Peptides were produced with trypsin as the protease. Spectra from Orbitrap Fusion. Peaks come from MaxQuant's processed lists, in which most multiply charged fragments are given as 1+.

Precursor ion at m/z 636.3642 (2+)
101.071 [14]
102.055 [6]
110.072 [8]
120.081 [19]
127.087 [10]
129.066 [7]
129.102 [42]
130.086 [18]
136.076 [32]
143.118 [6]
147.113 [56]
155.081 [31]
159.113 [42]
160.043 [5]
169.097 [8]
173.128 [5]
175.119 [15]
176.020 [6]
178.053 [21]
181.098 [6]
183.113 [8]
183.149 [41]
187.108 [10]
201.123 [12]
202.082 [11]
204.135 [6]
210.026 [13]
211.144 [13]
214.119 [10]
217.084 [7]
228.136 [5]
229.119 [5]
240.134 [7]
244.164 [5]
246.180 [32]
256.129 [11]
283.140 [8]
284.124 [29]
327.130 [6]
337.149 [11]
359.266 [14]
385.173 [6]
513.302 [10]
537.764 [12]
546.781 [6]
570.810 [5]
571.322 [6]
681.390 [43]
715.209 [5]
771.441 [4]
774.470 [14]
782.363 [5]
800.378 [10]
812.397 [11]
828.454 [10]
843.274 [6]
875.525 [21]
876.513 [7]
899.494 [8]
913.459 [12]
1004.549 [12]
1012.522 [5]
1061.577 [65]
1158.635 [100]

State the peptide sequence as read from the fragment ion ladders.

Since the precursor at m/z 636.3642 has charge 2+, its neutral mass is 1270.714 Da.

Beginning at water plus a proton (19.018), read the y ions from the C-terminus:
y1 147.113: +128.095 = K
y2 246.180: +99.067 = V
y3 359.266: +113.086 = L/I
y? 774.470: +415.204 = a stretch that the mass alone does not identify
y? 875.525: +101.055 = T
y? 1004.549: +129.024 = E
y? 1061.577: +57.028 = G
y? 1158.635: +97.058 = P
Between the last y ion and the whole peptide (MH+): 113.09 = L/I

b series read N-terminus first; origin at a proton (1.007):
b2 211.144: +210.137 = a gap consistent with L/I + P
b? 800.378: +589.234 = a stretch that the mass alone does not identify
b? 913.459: +113.081 = L/I
Gap from the last b ion to MH+ - H2O: 340.25 = a stretch that the mass alone does not identify

Given the precursor mass, the b ion at 800.378 and the y ion at 774.470 break bonds that are 302.12 apart: a stretch that the mass alone does not identify

Reading, N- to C-terminus: LPGET{302.12}LLVK (unresolved stretches are given as masses). Mass does not tell L from I, so L stands for either.

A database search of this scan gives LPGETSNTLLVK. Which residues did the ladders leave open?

302.12: SNT, 302.123 by calculation
Calculated mass 1270.713 Da; observed 1270.714 Da.

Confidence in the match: very high
Interpreted peaks: 147.113 [y1+], 246.180 [y2+], 359.266 [y3+], 774.470 [y7+], 875.525 [y8+], 1004.549 [y9+], 1061.577 [y10+], 1158.635 [y11+], 211.144 [b2+], 800.378 [b8+], 913.459 [b9+], 129.102 [y1-H2O+], 130.086 [y1-NH3+], 570.810 [y11-H2O++], 782.363 [b8-H2O+], 183.149 [a2+], 127.087 [internal PG-CO], 155.081 [internal PG], 202.082 [internal SN], 284.124 [internal PGE], 385.173 [internal PGET], 102.055 [E immonium]